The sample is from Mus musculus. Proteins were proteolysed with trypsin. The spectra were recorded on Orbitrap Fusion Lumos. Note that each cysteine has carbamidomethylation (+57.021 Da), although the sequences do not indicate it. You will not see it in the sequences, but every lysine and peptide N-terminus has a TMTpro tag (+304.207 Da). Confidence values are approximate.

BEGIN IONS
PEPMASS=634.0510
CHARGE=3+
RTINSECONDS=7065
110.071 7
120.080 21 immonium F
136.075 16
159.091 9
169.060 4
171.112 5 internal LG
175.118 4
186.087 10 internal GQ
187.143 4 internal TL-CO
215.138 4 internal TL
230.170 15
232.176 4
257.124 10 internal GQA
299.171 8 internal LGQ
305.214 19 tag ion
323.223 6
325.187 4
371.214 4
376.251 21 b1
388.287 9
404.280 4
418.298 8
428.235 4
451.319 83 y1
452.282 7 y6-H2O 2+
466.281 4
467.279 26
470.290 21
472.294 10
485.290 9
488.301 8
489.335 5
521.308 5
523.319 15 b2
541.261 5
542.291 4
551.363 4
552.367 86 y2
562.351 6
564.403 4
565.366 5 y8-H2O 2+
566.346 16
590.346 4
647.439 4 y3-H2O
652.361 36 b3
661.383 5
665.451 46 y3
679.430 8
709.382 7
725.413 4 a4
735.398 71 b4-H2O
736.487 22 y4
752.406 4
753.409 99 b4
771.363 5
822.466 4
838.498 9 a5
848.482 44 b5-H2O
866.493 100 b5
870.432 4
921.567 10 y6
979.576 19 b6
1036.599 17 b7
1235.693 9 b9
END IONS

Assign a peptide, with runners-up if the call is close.
1. AFETLLGQALTK: confident, 99%

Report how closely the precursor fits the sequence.
The expected m/z is 634.0515, making the error -0.8 ppm.

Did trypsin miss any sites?
Count: 0.